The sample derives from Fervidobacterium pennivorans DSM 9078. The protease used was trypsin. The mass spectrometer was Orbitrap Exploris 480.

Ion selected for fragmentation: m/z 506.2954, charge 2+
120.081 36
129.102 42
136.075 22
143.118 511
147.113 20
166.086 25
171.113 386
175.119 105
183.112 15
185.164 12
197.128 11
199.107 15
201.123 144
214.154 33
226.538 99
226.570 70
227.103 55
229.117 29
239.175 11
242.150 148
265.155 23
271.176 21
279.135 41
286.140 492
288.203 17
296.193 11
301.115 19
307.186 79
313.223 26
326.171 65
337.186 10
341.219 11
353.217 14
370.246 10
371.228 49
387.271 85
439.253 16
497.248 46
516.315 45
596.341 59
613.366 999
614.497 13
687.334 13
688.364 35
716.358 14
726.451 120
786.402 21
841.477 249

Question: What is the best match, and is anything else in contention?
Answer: GLDIPEVIR - near certain, 99%

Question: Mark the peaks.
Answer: 143.118 = a2, 171.113 = b2, 175.119 = y1, 199.107 = internal-PE-CO, 201.123 = internal-LD-CO, 227.103 = internal-PE, 229.117 = internal-LD, 271.176 = y2-NH3, 286.140 = b3, 288.203 = y2, 307.186 = y5^2, 326.171 = internal-DIP, 370.246 = y3-NH3, 387.271 = y3, 439.253 = internal-LDIP, 516.315 = y4, 596.341 = y5-NH3, 613.366 = y5, 726.451 = y6, 841.477 = y7